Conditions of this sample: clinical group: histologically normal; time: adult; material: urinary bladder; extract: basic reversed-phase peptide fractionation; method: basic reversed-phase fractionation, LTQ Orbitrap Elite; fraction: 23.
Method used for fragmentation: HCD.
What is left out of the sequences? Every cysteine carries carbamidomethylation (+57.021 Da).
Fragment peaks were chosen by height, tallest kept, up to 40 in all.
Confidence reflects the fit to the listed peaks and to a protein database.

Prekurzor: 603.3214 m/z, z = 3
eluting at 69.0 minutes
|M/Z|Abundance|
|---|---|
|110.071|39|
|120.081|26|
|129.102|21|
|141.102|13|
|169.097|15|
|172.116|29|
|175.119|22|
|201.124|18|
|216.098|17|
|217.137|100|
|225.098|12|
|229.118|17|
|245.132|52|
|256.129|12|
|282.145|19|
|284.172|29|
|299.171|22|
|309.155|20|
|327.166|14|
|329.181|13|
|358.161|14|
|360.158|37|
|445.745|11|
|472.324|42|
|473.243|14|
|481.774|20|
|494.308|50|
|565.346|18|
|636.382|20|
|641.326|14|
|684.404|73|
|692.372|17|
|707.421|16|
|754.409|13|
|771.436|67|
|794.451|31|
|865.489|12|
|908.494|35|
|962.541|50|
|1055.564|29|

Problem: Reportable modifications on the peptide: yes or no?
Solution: Modifications to report: none.

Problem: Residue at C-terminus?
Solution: Lysine, K.

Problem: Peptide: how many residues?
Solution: Length: 17 residues.

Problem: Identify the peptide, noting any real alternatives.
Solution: MLMLDLEPASAAAPLHK (high, 99%)

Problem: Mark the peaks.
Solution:
mz,ion
284.172,y2 +HK
494.308,y4 +PL
565.346,y5 +A
636.382,y6 +A
707.421,y7 +A
794.451,y8 +S
865.489,y9 +A
962.541,y10 +P
481.774,y10++
245.132,b2 +ML
129.102,y1-H2O
358.161,b3-H2O
217.137,a2
141.102,int. PA-CO
169.097,int. PA
201.124,int. LD-CO
229.118,int. LD
256.129,int. PAS
327.166,int. PASA
360.158,int. MLD
473.243,int. LMLD
110.071,immonium H

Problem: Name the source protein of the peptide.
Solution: Tensin-1 (TNS1, Q9HBL0), residues 839 to 855.

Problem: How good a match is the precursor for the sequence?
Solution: The theoretical m/z is 603.3197, which gives an error of +2.8 ppm.